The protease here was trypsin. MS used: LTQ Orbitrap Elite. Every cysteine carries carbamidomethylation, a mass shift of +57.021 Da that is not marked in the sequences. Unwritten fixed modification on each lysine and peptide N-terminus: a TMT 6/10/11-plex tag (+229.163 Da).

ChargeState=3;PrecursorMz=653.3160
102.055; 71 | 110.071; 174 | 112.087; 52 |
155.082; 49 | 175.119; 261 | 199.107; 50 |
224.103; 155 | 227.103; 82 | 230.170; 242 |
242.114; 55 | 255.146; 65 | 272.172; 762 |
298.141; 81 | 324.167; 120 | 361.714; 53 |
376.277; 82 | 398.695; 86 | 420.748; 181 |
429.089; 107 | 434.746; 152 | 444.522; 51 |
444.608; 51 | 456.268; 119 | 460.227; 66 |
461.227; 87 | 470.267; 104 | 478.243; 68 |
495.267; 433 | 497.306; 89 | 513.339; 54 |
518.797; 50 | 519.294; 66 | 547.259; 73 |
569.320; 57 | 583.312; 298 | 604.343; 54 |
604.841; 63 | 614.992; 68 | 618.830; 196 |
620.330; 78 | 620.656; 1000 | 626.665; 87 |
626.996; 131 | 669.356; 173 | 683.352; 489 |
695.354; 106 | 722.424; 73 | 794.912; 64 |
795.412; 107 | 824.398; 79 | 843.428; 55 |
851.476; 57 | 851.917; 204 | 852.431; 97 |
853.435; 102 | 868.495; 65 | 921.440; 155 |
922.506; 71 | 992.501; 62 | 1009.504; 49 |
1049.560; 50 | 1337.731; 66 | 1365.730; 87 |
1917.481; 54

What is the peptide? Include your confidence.
QRPQEAPEAEPGS(+79.97)PR
Conf.: 0.99

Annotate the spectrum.
  102.055 Imm-E
  112.087 Imm-R-NH3
  155.082 internal PG
  175.119 y1
  199.107 internal PE-CO
  227.103 internal PE
  230.170 cleaved tag
  255.146 y2-NH3
  272.172 y2
  298.141 internal EAP
  361.714 b4-NH3^2
  434.746 b5^2
  461.227 y9-H3PO4^2
  470.267 b6^2
  495.267 y5-H3PO4
  497.306 b2-NH3
  583.312 b8^2
  618.830 b9^2
  620.656 precursor-H3PO4^3
  683.352 b10^2
  695.354 y7-H3PO4
  824.398 y8-H3PO4
  843.428 b14-H3PO4^2
  921.440 y9-H3PO4

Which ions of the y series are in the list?
y1 and y2.

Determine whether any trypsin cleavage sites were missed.
None were missed.

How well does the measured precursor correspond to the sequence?
The computed m/z is 653.3159; the error is therefore +0.2 ppm.